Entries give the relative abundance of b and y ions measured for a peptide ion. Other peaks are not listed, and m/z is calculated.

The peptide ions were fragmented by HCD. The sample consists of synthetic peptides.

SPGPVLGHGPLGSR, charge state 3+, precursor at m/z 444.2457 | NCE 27
175.119  40 <y_1>
185.092  190 <b_2>
242.114  80 <b_3>
265.158  70 <y_5(2+)>
293.669  40 <y_6(2+)>
319.172  70 <y_3>
362.198  130 <y_7(2+)>
373.203  70 <b_8(2+)>
390.709  120 <y_8(2+)>
401.714  20 <b_9(2+)>
432.257  100 <y_4>
438.235  130 <b_5>
447.251  300 <y_9(2+)>
496.785  180 <y_10(2+)>
529.309  190 <y_5>
545.312  420 <y_11(2+)>
573.823  1000 <y_12(2+)>
586.331  370 <y_6>
608.340  30 <b_7>
622.349  110 <y_13(2+)>
723.390  90 <y_7>
780.411  200 <y_8>
893.495  100 <y_9>

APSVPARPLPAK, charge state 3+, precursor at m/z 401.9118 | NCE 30
147.113  180 <y_1>
169.097  110 <b_2>
218.150  30 <y_2>
256.129  30 <b_3>
315.203  110 <y_3>
425.269  1000 <y_8(2+)>
474.803  120 <y_9(2+)>
493.793  20 <b_10(2+)>
518.319  260 <y_10(2+)>
525.340  30 <y_5>
566.846  70 <y_11(2+)>
752.478  40 <y_7>
849.531  550 <y_8>
889.525  50 <b_9>
948.599  20 <y_9>
1035.631  30 <y_10>

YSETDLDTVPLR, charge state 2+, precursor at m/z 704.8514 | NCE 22
175.119  50 <y_1>
251.103  220 <b_2>
288.203  10 <y_2>
380.145  100 <b_3>
385.256  1000 <y_3>
481.193  110 <b_4>
484.324  150 <y_4>
515.282  10 <y_9(2+)>
579.804  100 <y_10(2+)>
585.372  220 <y_5>
596.220  150 <b_5>
623.320  50 <y_11(2+)>
700.399  480 <y_6>
709.304  100 <b_6>
813.483  260 <y_7>
824.331  90 <b_7>
925.379  50 <b_8>
928.510  280 <y_8>
1024.447  160 <b_9>
1029.557  340 <y_9>
1158.600  200 <y_10>
1245.632  110 <y_11>